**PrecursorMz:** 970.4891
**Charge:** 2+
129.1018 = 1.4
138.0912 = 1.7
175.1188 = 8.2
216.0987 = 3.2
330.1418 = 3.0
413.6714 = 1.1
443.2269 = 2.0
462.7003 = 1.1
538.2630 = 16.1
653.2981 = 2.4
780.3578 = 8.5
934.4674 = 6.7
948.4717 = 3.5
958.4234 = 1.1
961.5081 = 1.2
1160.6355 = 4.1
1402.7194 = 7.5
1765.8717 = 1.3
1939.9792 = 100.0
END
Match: SQNIVTDLLPALDSFER with a sodium ion in place of a proton (+21.982 Da); the site is not settled (confidence 90%)
Protein match: Protein GrpE (grpE, P15874)
Species: Bacillus subtilis
Fragment matches:
y1: 175.1188
b2: 216.0987
b3: 330.1418
b4: 443.2269
y4: 538.2630
y5: 653.2981
b7: 780.3578
y8: 934.4674
y10: 1160.6355
b13: 1402.7194
b16: 1765.8717
prec: 1939.9792

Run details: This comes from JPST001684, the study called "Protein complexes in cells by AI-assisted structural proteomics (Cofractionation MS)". Derived from Bacillus subtilis subsp. subtilis str. 168. Sample details: strain: 168. Digestion protease: trypsin. Source instrument: Q Exactive.